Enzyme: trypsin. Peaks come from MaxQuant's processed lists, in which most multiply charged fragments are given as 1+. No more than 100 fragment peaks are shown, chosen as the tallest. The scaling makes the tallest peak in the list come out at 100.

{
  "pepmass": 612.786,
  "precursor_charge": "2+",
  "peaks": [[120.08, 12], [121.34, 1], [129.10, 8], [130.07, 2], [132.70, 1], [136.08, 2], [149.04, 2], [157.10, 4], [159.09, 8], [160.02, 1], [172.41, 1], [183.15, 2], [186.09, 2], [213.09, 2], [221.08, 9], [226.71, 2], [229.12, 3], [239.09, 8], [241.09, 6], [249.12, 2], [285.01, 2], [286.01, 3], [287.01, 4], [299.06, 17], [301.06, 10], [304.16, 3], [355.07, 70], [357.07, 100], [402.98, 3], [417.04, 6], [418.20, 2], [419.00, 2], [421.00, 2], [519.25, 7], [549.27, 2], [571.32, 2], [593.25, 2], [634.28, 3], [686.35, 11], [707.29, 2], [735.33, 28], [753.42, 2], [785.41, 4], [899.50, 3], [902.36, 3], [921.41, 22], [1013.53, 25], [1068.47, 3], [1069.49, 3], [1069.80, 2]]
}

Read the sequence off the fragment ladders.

Charge 2+ and m/z 612.786 put the neutral mass of the precursor at 1223.557 Da.

y series, C-terminal end first, starting from the mass of water plus a proton (19.018):
y(n) 418.20: +399.18 = a gap, left open
y(n) 519.25: +101.05 = T
y(n) 634.28: +115.03 = D
y(n) 735.33: +101.05 = T
y(n) 1068.47: +333.14 = maybe F + W; order not shown
What is left from the last y ion to MH+: 156.09 = maybe R, or G + V; order not shown

b ions read from the N-terminal end; the starting point is a proton (1.007):
b(n) 157.10: +156.09 = maybe R, or G + V; order not shown
b(n) 304.16: +147.06 = F
b(n) 921.41: +617.25 = a gap, left open
From the last b ion up to MH+ less water: 285.14 = maybe E + R, or V + W; order not shown

The complement of y 735.33 lies 186.08 from b 304.16: W
The complement of y 418.20 lies 114.04 from b 921.41: N

Result: <156.09>FWTDTN<285.14>, incomplete where a mass is shown.

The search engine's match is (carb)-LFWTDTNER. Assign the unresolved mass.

(carb)-L weighs 156.090, for the gap of 156.09.
ER weighs 285.144, for the gap of 285.14.
Its calculated mass is 1223.557 Da, and the precursor gives 1223.557.

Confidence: probable
Explained peaks:
imm. F: 120.08
a1: 129.10
b1: 157.10
imm. W: 159.09
b2: 304.16
y3: 418.20
y4: 519.25
y5: 634.28
y6: 735.33
b7: 921.41
y8: 1068.47